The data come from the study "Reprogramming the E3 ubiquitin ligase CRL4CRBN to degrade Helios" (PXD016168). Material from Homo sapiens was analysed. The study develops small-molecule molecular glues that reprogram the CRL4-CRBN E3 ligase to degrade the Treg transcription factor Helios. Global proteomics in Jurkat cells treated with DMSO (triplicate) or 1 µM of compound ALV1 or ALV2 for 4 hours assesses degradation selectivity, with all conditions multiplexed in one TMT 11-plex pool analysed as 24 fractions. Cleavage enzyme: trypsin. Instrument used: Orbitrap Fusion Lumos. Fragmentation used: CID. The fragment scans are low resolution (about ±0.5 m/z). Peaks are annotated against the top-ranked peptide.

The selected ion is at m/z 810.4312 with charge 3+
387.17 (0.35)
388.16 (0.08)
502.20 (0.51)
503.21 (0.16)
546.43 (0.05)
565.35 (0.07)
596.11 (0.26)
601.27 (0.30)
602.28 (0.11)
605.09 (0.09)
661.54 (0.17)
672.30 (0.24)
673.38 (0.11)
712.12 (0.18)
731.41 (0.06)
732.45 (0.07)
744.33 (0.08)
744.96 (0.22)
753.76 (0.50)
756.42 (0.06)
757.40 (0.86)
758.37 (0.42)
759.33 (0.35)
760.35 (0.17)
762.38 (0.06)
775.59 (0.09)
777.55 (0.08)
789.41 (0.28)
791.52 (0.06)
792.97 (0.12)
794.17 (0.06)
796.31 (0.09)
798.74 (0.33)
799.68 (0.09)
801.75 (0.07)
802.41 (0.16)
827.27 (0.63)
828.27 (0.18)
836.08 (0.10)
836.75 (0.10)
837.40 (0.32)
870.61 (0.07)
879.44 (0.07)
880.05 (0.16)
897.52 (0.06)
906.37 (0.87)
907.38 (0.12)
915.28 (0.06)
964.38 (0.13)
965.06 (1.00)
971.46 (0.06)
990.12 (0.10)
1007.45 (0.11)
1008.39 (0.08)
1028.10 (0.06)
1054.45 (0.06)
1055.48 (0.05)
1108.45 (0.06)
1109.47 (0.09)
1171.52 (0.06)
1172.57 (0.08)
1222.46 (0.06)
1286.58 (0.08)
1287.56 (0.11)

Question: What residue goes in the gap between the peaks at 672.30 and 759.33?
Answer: The residue mass of serine (S) is 87.03, which matches the gap of 87.03.

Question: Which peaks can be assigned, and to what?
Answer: y3 = 387.17, y3 isotope = 388.16, y4 = 502.20, y4 isotope = 503.21, y5 or b3 = 601.27, b10++ = 605.09, b11++ = 661.54, y6 = 672.30, y6 isotope = 673.38, b12++ = 712.12, b5 = 757.40, b5 isotope = 758.37, y7 = 759.33, y7 isotope = 760.35, b13++ = 762.38, b14++ = 836.08, y16++ = 837.40, b15-H2O++ = 870.61, b15++ = 879.44, y8 = 906.37, y8 isotope = 907.38, b17++ = 964.38, y9 = 1007.45, y9 isotope = 1008.39, y10 = 1108.45, b9 = 1109.47

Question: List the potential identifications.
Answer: [+229.1629]-LEEGVPPGTVLTTFSAVDPDR - 99%

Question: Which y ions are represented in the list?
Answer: y3, y4, y6, y7, y8, y9, y10 and y16.

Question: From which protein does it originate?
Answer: Cadherin-4 (CDH4, P55283), residues 516 to 536.

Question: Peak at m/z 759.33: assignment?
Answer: m/z 759.33 is labelled y7, which refers to the last 7 residues (SAVDPDR), charge 1+.

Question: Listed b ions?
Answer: b5, b9, b10, b11, b12, b13, b14, b15 and b17.